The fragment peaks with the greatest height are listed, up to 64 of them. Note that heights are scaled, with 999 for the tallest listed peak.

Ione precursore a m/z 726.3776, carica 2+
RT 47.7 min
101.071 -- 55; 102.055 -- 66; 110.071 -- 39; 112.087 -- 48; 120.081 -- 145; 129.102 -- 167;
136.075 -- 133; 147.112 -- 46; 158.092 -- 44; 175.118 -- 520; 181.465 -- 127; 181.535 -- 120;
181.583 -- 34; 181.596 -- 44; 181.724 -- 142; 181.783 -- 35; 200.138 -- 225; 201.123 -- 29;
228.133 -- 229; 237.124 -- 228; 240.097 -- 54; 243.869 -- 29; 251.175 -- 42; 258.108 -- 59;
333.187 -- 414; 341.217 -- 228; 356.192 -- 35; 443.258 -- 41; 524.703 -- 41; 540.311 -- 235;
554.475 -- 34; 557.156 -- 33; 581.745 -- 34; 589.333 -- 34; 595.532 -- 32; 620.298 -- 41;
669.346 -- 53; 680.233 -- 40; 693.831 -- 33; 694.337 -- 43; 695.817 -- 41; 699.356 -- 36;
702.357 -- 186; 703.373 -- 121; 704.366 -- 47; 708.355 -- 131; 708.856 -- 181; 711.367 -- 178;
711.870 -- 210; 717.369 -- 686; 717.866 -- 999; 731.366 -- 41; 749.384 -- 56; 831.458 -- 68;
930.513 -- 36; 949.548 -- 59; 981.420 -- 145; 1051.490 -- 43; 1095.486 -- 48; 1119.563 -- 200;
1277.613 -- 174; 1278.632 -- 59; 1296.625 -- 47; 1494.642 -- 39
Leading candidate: NLLLSGEQLEASR, carrying a sodium ion in place of a proton (+21.982 Da) at an undetermined site
Chance of being right: 0.90
Organism: Mus musculus
Matched peaks: 717.87 -> precursor-NH3^2 | 717.37 -> precursor-H2O^2 | 175.12 -> y1 | 333.19 -> y3 | 228.13 -> b2 | 341.22 -> b3 | 200.14 -> a2 | 1119.56 -> b10 | 981.42 -> y9-NH3 | 703.37 -> y6 | 102.06 -> imm. E | 749.38 -> b7 | 101.07 -> imm. Q | 669.35 -> y12^2 | 112.09 -> imm. R-NH3 | 158.09 -> y1-NH3 | 731.37 -> b7-H2O | 201.12 -> internal LS

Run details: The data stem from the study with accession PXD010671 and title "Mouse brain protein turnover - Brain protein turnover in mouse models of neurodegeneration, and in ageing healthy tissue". Biological source: Mus musculus. Sample conditions: medium: heavy lysine (13C6-lysine) diet. Protein cleavage by trypsin. Fragment spectra were generated by HCD and measured on Q Exactive.